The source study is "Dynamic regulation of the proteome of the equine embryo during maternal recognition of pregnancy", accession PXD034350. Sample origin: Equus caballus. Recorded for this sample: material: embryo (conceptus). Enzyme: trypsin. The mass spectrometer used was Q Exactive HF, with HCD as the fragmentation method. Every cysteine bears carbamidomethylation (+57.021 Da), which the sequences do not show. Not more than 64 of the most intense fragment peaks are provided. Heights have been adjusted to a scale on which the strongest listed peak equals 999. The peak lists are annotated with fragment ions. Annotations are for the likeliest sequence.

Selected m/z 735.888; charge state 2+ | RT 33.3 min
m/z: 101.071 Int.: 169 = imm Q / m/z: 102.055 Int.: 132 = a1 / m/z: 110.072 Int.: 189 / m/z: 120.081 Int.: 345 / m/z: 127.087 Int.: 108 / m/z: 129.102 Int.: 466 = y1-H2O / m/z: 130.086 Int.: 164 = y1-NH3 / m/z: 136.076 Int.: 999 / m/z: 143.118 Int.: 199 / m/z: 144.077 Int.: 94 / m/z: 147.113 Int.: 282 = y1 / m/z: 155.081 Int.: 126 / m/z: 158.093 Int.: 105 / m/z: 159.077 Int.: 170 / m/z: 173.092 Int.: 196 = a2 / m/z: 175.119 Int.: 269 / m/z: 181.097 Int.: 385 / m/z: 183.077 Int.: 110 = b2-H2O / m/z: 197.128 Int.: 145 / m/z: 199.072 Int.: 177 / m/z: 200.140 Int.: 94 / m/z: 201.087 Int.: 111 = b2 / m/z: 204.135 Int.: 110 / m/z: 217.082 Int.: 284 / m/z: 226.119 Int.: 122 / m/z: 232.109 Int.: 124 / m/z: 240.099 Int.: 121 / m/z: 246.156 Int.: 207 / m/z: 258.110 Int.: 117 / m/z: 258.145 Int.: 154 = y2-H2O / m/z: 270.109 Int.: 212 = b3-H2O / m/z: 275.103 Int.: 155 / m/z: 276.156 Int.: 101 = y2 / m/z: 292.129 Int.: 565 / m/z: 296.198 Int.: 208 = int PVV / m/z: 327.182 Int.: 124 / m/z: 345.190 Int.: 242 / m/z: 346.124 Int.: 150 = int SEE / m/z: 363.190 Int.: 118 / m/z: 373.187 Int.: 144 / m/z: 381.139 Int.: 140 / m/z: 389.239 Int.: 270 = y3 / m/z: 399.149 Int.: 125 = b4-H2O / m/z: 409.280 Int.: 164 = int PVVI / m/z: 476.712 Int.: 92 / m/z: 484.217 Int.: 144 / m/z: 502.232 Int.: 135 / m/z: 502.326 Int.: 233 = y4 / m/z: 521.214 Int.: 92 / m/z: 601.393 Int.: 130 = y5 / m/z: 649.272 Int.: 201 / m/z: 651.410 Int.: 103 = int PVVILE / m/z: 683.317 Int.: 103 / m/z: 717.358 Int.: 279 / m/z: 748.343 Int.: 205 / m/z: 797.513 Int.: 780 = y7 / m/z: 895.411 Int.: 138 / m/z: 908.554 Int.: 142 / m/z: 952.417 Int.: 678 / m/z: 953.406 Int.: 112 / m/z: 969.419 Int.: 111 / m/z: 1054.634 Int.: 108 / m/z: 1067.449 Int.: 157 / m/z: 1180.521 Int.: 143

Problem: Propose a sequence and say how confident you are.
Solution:
* EASEEQPVVILEK: 0.99

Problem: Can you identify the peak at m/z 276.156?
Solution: m/z: 276.156 | Ion: y2 | Description: the last 2 residues (EK), charge 1+

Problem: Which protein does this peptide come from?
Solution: Nuclear autoantigenic sperm protein (NASP, A0A5F5PSF2), residues 315 to 327.

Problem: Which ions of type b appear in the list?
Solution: b2.